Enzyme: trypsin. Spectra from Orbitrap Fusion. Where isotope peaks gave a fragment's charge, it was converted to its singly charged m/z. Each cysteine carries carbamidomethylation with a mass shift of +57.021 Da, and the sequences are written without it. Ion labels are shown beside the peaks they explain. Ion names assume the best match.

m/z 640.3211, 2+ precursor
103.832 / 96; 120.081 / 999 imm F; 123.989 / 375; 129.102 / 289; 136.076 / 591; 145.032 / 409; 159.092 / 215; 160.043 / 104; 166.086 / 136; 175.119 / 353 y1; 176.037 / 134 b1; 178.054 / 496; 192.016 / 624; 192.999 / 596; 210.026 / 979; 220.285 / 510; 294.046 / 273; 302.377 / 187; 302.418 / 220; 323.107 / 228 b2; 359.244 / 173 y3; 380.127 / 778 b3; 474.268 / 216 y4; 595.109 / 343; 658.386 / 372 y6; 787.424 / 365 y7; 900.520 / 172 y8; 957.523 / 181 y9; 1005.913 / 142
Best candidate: [+27.9949]-M[+15.9949]FGLEAIDLAR (high, 90%)
Modified residues: formylation on the N-terminus and oxidation on M1
Monoisotopic mass: 1278.6278 Da
Precursor error: -0.1 ppm
Matched intensity: 38%
Backbone bonds with an ion: 8 of 10
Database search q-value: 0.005
Precursor neutral mass: 1278.628 Da